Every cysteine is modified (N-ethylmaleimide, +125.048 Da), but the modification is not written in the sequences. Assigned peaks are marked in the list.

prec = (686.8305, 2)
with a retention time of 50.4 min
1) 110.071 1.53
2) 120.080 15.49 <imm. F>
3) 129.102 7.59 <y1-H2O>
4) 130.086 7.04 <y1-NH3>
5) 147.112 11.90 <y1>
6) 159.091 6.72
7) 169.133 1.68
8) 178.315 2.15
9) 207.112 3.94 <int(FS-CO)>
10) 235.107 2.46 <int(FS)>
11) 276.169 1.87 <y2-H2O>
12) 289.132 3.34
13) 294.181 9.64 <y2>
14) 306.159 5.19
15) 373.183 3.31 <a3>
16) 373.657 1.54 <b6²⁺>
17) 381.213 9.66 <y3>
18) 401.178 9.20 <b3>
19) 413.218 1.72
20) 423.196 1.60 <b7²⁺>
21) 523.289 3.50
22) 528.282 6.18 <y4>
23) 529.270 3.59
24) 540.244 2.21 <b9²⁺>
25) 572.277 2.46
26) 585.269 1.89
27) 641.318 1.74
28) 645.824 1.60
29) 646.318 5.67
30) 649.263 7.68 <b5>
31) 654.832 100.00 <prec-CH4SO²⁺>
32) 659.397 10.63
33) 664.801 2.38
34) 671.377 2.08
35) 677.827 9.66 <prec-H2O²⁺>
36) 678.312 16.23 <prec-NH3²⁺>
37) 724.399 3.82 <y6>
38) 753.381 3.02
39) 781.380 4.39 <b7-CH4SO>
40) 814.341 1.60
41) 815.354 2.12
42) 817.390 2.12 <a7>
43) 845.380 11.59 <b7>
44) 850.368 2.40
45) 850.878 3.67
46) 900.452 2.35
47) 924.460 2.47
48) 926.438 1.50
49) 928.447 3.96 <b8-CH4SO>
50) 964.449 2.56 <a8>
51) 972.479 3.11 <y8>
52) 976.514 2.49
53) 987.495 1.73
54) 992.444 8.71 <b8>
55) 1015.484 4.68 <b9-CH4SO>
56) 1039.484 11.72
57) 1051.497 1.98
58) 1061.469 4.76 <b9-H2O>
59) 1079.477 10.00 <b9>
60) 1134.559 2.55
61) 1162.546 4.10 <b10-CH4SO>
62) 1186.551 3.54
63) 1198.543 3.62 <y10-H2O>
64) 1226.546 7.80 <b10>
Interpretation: REDM[Oxidation]TPVFSFK (0.99)
Chemical formula: C61H93N15O19S | Calculated monoisotopic mass: 1371.6493 Da | Error: -2.1 ppm | Stretches of unproven order: R1-D3, M4-T5

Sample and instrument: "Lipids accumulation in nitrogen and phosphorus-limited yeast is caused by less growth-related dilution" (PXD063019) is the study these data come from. Organisms in this study: Yarrowia lipolytica and Rhodotorula toruloides. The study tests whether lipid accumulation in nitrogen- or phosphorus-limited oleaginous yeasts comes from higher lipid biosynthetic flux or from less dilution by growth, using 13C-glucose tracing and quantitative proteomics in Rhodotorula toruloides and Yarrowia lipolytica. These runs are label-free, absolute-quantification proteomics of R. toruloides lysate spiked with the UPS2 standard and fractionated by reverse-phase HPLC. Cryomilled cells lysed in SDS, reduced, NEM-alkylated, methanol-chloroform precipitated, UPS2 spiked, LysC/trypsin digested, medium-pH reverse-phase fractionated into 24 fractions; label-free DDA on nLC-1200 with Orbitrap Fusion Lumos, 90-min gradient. Conditions of this sample: strain: IFO0880; material: cells; method: label-free data-dependent acquisition, Orbitrap Fusion Lumos. enzyme=trypsin. Peptide fragmentation: HCD.